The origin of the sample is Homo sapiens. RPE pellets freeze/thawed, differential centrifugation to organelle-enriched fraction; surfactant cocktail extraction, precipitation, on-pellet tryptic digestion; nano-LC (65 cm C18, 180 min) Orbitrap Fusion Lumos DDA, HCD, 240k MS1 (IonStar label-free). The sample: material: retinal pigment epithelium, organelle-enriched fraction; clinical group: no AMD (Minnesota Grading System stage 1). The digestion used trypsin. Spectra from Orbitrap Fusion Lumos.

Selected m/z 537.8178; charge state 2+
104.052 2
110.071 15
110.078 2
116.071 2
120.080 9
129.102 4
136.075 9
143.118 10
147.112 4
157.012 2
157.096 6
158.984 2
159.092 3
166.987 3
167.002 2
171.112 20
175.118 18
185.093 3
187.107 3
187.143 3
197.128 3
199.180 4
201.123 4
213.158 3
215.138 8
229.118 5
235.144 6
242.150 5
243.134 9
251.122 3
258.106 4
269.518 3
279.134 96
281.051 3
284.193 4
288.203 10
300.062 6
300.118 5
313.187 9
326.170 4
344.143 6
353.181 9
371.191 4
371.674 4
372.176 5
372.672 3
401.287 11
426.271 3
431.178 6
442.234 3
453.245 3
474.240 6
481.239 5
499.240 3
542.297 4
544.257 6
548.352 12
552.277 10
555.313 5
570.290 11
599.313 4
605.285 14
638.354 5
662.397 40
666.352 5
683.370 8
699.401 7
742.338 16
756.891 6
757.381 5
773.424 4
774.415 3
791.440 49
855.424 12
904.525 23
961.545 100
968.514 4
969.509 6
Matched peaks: 120.080 [immonium F] | 143.118 [a2] | 171.112 [b2] | 175.118 [y1] | 215.138 [int. LE-CO] | 243.134 [int. LE] | 284.193 [b3] | 288.203 [y2] | 401.287 [y3] | 548.352 [y4] | 662.397 [y5] | 773.424 [y6-H2O] | 774.415 [y6-NH3] | 791.440 [y6] | 904.525 [y7] | 961.545 [y8]
Rank 1: IGLENFLLR, 99%
Modifications: none
Mass error: -2.1 ppm
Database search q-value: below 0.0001
Protein match: Sorting nexin-4 (SNX4, O95219)
Observed mass: 1073.621 Da
Order not fixed by the main ion series: none